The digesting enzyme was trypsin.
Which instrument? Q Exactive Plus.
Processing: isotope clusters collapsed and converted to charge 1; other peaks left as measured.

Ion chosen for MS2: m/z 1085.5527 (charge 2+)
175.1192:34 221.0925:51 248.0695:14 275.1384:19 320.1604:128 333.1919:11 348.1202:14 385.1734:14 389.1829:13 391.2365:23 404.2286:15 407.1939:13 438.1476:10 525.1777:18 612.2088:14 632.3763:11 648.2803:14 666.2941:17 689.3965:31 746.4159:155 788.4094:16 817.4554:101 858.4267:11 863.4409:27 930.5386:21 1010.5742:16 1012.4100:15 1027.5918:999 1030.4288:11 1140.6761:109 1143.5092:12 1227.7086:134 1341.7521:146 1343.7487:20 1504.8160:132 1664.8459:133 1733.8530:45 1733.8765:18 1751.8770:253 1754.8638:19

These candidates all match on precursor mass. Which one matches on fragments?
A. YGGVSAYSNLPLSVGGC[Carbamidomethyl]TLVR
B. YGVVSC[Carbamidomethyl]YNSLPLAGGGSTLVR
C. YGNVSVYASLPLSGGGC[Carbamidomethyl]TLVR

The answer is YGVVSC[Carbamidomethyl]YNSLPLAGGGSTLVR, option B.

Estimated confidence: very strong
Interpreted peaks: [(175.1192, "y1"), (221.0925, "b2"), (248.0695, "internal-SC[Carbamidomethyl]"), (320.1604, "b3"), (438.1476, "internal-C[Carbamidomethyl]YN"), (525.1777, "internal-SC[Carbamidomethyl]YN"), (632.3763, "y6"), (648.2803, "b6-H2O"), (666.2941, "b6"), (689.3965, "y7"), (746.4159, "y8"), (817.4554, "y9"), (930.5386, "y10"), (1010.5742, "y11-NH3"), (1027.5918, "y11"), (1030.4288, "b9"), (1140.6761, "y12"), (1143.5092, "b10"), (1227.7086, "y13"), (1341.7521, "y14"), (1504.8160, "y15"), (1664.8459, "y16"), (1733.8530, "y17-H2O"), (1751.8770, "y17")]